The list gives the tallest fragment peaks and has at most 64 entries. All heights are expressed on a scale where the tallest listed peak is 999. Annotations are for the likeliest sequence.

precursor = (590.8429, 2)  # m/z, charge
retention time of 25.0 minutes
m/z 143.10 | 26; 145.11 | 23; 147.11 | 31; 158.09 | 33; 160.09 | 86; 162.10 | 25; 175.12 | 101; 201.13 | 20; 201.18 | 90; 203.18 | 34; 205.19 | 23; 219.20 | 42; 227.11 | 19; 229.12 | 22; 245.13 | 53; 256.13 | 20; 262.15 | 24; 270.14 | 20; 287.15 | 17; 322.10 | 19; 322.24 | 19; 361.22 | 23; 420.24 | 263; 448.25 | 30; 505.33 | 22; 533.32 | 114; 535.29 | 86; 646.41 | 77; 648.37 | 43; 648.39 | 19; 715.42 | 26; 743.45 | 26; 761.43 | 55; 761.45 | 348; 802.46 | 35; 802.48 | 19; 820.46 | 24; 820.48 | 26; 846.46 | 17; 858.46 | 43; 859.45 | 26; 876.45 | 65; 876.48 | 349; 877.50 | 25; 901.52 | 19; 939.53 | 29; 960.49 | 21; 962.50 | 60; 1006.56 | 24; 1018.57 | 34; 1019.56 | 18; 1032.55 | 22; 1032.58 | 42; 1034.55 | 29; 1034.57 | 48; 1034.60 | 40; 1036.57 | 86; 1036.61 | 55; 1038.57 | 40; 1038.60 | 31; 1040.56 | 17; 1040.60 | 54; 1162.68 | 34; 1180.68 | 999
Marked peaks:
1180.68,parent
761.45,y7
420.24,b1
533.32,b2
175.12,y1
535.29,y5
646.41,b3
245.13,y2-NH3
648.37,y6
802.46,b5-H2O
158.09,y1-NH3
448.25,y4
820.48,b5
715.42,b4-H2O
743.45,y7-H2O
1006.56,b7
262.15,y2
361.22,y3
505.33,a2
901.52,b6-H2O
Peptide: (+304.21)-DLLSSVSR (confidence 99%)
Calculated mass: 1179.6766 Da; Intensity explained: 56%; Residues whose order the peaks leave open: none

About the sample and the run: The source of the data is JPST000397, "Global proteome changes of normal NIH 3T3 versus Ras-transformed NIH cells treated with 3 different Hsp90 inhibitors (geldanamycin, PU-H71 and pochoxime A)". Species of origin: Mus musculus. Cleavage enzyme: trypsin. Recorded on TripleTOF 5600.